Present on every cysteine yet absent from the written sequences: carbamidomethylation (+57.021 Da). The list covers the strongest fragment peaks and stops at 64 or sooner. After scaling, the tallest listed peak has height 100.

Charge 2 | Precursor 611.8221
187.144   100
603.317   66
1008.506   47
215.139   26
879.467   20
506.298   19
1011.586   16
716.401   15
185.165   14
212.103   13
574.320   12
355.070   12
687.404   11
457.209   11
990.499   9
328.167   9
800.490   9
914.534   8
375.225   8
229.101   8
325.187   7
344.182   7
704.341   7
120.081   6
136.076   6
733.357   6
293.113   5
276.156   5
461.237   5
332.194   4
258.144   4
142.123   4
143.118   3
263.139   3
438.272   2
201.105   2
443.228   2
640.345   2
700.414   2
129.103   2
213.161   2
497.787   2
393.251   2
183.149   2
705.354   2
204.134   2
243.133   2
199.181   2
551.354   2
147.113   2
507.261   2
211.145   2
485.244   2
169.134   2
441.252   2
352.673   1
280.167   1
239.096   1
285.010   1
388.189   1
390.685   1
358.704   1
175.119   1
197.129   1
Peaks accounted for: {"147.113": "y1 +K", "276.156": "y2 +E", "375.225": "y3 +V", "603.317": "y5 +PM", "716.401": "y6 +L", "358.704": "y6++", "879.467": "y7 +Y", "1008.506": "y8 +E", "215.139": "b2 +TI", "344.182": "b3 +E", "129.103": "y1-H2O", "258.144": "y2-H2O", "990.499": "y8-H2O", "197.129": "b2-H2O", "187.144": "a2", "183.149": "int LP-CO", "201.105": "int PM-CO", "211.145": "int LP", "229.101": "int PM", "243.133": "int IE", "293.113": "int EY", "328.167": "int PMV", "441.252": "int LPMV", "457.209": "int PMVE", "136.076": "imm. Y"}
Rank 1: TIEYLPMVEK
Confidence: 99%
Mods: none; Elemental formula: C56H91N11O17S; Backbone bonds with an ion: 7 of 9; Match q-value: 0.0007; Precursor neutral mass: 1221.630 Da; Stretches of unproven order: T1-I2, P6-M7

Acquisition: Proteolysis: trypsin. Note that the data were acquired on Q Exactive with HCD fragmentation.